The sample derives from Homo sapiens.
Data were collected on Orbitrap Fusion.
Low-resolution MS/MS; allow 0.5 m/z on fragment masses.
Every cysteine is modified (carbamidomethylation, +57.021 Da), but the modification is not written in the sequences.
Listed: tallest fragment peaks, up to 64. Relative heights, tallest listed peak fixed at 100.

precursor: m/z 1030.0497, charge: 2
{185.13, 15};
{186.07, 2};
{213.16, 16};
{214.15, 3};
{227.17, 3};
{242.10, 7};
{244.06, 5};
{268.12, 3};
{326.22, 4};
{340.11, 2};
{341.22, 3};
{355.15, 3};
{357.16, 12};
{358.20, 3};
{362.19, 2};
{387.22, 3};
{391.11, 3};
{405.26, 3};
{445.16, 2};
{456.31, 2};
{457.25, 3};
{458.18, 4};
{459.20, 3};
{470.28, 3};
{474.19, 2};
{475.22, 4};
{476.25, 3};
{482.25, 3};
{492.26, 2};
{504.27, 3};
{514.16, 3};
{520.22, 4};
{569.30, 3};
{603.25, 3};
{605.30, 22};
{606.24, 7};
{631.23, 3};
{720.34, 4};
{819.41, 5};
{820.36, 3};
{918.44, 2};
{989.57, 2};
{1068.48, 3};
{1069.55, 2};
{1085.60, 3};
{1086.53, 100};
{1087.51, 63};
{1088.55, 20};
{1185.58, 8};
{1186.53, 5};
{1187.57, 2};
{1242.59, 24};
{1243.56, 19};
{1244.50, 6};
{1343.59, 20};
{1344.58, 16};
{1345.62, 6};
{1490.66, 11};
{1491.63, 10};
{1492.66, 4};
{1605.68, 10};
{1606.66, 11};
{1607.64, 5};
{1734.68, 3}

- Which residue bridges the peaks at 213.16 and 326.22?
  A gap of 113.06 fits leucine or isoleucine (L/I), residue mass 113.08.

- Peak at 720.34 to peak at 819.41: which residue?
  Subtraction gives 99.07, which matches the residue mass of valine (V) (99.07).

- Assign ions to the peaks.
  y10: 1086.53
y10 iso1: 1087.51
y12: 1242.59
y5: 605.30
y13: 1343.59
y12 iso1: 1243.56
b2: 213.16
y13 iso1: 1344.58
y1 or a2: 185.13
y15 iso1: 1606.66
y14: 1490.66
y14 iso1: 1491.63
y15: 1605.68
y11: 1185.58
y5 iso1: 606.24
y11 iso1: 1186.53
y7: 819.41
y6: 720.34
b3: 326.22
y4: 458.18
b5: 569.30
y10-18: 1068.48
y3: 387.22
y7 iso1: 820.36
y9: 989.57
y8: 918.44

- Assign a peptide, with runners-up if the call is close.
  VILQDFTGVPAVVDFAAMR[Label:13C(6)15N(4)] (0.99)

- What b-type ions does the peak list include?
  b2, b3 and b5.

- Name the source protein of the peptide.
  Cytoplasmic aconitate hydratase (ACO1, P21399), residues 83 to 101.

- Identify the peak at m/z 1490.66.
  The peak at m/z 1490.66 comes from y14, that is, the last 14 residues (FTGVPAVVDFAAMR), charge 1+.

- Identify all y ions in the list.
  y3, y4, y5, y6, y7, y8, y9, y10, y11, y12, y13, y14 and y15.